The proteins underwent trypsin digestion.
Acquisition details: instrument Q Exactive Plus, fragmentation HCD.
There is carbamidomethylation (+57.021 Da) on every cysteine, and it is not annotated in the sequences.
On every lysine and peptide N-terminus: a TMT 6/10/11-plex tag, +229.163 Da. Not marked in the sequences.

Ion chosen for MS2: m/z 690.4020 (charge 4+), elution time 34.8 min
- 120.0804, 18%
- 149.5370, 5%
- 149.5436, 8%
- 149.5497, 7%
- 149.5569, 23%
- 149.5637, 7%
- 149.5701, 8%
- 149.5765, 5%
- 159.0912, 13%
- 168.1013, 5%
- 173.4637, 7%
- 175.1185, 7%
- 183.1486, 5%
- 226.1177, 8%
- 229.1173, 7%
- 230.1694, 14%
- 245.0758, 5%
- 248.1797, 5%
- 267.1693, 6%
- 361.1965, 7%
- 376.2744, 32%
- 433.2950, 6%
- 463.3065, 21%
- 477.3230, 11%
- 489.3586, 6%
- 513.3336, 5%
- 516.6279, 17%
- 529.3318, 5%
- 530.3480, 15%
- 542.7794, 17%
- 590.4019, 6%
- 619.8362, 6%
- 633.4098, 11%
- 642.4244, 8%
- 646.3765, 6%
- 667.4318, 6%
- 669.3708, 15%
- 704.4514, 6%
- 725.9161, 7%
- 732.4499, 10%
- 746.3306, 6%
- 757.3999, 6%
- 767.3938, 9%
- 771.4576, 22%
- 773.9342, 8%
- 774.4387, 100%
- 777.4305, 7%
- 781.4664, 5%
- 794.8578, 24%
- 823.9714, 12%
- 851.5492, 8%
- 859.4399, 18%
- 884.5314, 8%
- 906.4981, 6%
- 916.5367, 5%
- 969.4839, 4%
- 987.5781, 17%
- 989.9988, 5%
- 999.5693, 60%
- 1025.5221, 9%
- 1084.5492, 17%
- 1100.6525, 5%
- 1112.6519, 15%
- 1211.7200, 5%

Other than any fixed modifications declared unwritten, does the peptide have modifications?
Negative.

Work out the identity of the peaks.
376.2744 = y1 +K | 513.3336 = y2 +H | 757.3999 = y4 +DE | 969.4839 = y6 +PD | 619.8362 = y8++ +LR | 669.3708 = y9++ +V | 725.9161 = y10++ +I | 774.4387 = y11++ +P | 516.6279 = y11+++ | 823.9714 = y12++ +V | 529.3318 = b2 +LW | 771.4576 = b4 +LE | 999.5693 = b6 +LD | 1112.6519 = b7 +I | 1211.7200 = b8 +V | 229.1173 = internal LD | 245.0758 = internal DE | 159.0912 = W immonium | 230.1694 = cleaved tag

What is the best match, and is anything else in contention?
#1 LWLELDIVPIVLRPDDEHK 0.99

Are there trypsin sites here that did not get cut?
Missed cleavages: none.

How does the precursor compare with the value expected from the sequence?
With a calculated m/z of 690.4031, the error comes to -1.7 ppm.